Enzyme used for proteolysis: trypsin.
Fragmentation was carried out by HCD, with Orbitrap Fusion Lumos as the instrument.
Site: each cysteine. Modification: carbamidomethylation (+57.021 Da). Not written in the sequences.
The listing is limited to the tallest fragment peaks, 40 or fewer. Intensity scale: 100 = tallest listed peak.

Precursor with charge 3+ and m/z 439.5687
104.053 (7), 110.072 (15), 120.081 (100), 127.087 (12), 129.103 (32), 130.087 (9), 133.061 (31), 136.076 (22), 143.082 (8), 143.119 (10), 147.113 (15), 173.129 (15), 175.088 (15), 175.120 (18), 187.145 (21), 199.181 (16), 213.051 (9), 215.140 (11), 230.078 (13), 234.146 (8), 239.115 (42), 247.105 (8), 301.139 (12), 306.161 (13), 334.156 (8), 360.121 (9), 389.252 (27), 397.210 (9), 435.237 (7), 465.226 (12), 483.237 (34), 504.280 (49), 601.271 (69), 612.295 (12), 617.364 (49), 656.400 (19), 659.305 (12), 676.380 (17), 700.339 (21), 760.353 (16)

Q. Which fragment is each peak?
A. 175.12 -> y1, 389.25 -> y3, 504.28 -> y4, 617.36 -> y5, 601.27 -> b5, 301.14 -> b5 2+, 700.34 -> b6

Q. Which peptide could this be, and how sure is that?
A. SRNQDVLDTLR (99%)

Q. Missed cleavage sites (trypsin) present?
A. 1; cleavage was missed after R2.

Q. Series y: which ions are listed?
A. y1, y3, y4 and y5.